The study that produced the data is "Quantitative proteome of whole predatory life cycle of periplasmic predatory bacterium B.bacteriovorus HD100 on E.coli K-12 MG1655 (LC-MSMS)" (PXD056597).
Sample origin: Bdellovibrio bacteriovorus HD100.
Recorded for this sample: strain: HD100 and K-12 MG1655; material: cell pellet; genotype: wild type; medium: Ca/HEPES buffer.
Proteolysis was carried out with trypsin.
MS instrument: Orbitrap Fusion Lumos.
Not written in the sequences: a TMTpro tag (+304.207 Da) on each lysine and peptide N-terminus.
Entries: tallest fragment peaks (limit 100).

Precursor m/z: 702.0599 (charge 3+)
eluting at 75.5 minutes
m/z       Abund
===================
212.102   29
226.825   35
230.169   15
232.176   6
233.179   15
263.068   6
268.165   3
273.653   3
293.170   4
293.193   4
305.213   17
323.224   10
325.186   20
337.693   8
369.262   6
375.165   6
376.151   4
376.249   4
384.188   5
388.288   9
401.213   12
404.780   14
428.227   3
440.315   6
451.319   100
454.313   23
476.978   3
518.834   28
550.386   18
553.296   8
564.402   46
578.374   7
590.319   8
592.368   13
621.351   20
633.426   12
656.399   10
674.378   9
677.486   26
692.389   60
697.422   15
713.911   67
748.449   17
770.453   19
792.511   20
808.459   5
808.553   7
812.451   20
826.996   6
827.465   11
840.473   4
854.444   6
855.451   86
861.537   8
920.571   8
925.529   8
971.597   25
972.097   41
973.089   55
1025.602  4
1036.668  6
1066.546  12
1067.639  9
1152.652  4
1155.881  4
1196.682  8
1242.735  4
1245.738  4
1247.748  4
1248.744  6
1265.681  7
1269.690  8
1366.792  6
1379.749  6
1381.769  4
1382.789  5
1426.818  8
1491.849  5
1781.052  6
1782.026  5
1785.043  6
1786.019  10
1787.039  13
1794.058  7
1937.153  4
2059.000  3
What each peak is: 451.32 is y1+; 550.39 is y2+; 697.42 is y3+; 812.45 is y4+; 925.53 is y5+; 1152.65 is y7+; 621.35 is b4+; 692.39 is b5+; 855.45 is b6+; 1066.55 is b8+; 633.43 is y3-CH4SO+; 748.45 is y4-CH4SO+; 861.54 is y5-CH4SO+; 674.38 is b5-H2O+; 325.19 is int PNL; 375.17 is int YPN; 376.15 is int LDM(+15.99); 553.30 is int PNLLD; 305.21 is intact tag
Putative peptide: GGTTAYPNLLDM(+15.99)VK
How sure: almost certain
Lower-ranked matches: none in contention
Modified residues: oxidation on M12
Elemental formula: C81[13C]14H156N18[15N]4O28S
Share of listed intensity explained: 36%
Backbone bonds with an ion: 10 of 13
Protein's organism: Bdellovibrio bacteriovorus
Order taken from the database: G1-T4
Probable co-eluting peptide: KAVEFQDILK, 3+, precursor 701.77. Ions: 564.40 is y2+; 677.49 is y3+; 792.51 is y4+; 808.55 is b2+; 920.57 is y5+; 1036.67 is b4+; 1067.64 is y6+; 1196.68 is y7+; 1366.79 is y9+; 1426.82 is b7+